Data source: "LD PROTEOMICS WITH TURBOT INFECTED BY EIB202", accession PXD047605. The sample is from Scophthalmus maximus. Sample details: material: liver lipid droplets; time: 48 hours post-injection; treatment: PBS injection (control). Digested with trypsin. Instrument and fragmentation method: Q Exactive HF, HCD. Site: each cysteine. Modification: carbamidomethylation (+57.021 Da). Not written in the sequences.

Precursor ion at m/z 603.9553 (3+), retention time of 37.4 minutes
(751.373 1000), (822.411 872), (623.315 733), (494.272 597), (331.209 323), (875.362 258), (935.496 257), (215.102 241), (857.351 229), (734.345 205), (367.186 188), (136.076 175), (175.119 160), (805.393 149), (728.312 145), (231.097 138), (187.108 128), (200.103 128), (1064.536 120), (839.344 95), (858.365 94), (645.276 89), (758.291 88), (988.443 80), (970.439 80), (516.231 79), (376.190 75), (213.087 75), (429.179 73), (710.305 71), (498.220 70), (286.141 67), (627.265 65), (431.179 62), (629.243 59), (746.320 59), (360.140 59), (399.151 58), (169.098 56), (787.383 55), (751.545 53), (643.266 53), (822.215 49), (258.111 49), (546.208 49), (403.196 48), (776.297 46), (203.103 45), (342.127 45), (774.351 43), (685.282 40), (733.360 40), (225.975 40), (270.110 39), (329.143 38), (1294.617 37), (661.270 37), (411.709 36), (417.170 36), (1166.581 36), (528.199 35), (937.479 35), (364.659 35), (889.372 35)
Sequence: VDATEETELAQEYGVR
Assignment confidence: high, 99%
Mods: none
Molecular formula: C76H120N20O31
Monoisotopic mass: 1808.8428 Da
Precursor error: +0.7 ppm
Bond coverage: 12 of 15
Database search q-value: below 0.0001
Residues whose order the peaks leave open: V1-D2, T4-E5, G14-V15
Peak annotations: imm. Y (136.076), y1 (175.119), a2 (187.108), int. AQ (200.103), int. TE-CO (203.103), int. TE-H2O (213.087), b2 (215.102), int. TE (231.097), int. QE (258.111), b3 (286.141), int. AQE (329.143), y3 (331.209), int. TEE-H2O (342.127), int. TEE (360.140), y6-H2O 2+ (367.186), y6 2+ (376.190), y7-NH3 2+ (403.196), y7 2+ (411.709), int. ATEE (431.179), y4 (494.272), b5-H2O (498.220), b5 (516.231), y5 (623.315), b6-H2O (627.265), b6 (645.276), b7-H2O (728.312), y6-H2O (733.360), y6-NH3 (734.345), b7 (746.320), y6 (751.373), y7 (822.411), b8-H2O (857.351), b8 (875.362), y8 (935.496), b9-H2O (970.439), b9 (988.443), y9 (1064.536), y11 (1294.617)